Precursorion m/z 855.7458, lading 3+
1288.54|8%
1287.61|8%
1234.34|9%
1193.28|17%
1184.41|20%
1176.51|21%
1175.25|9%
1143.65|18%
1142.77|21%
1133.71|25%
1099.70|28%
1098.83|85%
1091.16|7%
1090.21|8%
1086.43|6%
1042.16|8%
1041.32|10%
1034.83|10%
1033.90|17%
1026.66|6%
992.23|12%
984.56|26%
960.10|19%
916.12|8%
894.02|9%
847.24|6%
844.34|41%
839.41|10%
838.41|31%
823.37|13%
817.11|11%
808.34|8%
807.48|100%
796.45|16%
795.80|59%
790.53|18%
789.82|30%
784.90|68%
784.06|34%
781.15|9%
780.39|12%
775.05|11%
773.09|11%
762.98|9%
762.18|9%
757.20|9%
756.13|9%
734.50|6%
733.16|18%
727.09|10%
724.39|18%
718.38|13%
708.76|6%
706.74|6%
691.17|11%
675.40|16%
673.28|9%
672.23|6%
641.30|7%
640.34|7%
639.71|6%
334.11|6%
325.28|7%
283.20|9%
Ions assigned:
1098.83	b19 2+
795.80	b21 3+
1176.51	y20 2+
960.10	b17 2+
1033.90	y17 2+
718.38	b7-H2O
283.20	y2
1287.61	y10
1288.54	y10 iso1
708.76	y11 2+
639.71	b12 2+
ID: VDGVEVHNAKTKPREEQ[+0.9840]YNSTY
Probability: 0.55
Lower-ranked matches: VDGVEVHNAKTKPREEQYN[+0.9840]STY (confidence 0.20); VDGVEVHN[+0.9840]AKTKPREEQYNSTY (confidence 0.05); another sequence or form (confidence 0.20)
The fragments leave the site open.
Measured neutral mass: 2564.216 Da

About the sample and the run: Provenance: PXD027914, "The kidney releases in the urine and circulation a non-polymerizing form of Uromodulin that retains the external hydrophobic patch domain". This sample is of Homo sapiens origin. Sample details: method: Orbitrap Fusion Lumos, chymotrypsin digest, CID. Enzyme used for proteolysis: chymotrypsin. Fragmentation used: CID. Low-resolution MS/MS; allow 0.5 m/z on fragment masses.